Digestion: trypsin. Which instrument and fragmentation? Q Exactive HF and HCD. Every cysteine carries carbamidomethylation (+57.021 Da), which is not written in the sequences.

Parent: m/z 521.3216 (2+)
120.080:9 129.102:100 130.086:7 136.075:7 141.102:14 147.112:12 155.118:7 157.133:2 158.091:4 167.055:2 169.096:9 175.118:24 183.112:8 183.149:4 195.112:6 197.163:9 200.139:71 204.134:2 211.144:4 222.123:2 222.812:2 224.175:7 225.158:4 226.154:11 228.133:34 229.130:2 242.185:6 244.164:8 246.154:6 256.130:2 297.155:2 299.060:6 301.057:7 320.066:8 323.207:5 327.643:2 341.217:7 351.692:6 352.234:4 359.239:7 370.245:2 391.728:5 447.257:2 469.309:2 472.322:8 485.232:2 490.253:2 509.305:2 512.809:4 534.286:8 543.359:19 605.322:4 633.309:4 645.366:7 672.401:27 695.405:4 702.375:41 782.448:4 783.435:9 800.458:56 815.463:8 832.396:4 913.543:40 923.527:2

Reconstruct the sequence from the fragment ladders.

Neutral mass 1040.629 Da (precursor m/z 521.3216, 2+).

y-ion ladder, read starting at the C-terminus, from H2O plus a proton (19.018):
y1 175.118: +156.100 = R
y2 246.154: +71.036 = A
y3 359.239: +113.085 = L/I
y4 472.322: +113.083 = L/I
y5 543.359: +71.037 = A
y6 672.401: +129.042 = E
y7 800.458: +128.057 = Q
y8 913.543: +113.085 = L/I
Interval from the last y ion to the full peptide (MH+): 128.09 = K

Starting from a proton (1.007), the b series reads from the N-terminus:
b2 242.185: +241.178 = possibly K + L/I
b3 370.245: +128.060 = Q

Spectrum assigned to KLQEALIAR (calc. 1040.634 Da). The mass differences alone cannot distinguish L from I.

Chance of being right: 99%
Annotation: 800.458 (y7), 913.543 (y8), 672.401 (y6), 175.118 (y1), 543.359 (y5), 783.435 (y7-NH3), 472.322 (y4), 224.175 (b2-H2O), 359.239 (y3), 242.185 (b2), 246.154 (y2), 391.728 (y7-H2O(2+)), 512.809 (p-NH3(2+)), 158.091 (y1-NH3), 782.448 (y7-H2O), 225.158 (b2-NH3), 352.234 (b3-H2O), 229.130 (y2-NH3), 370.245 (b3)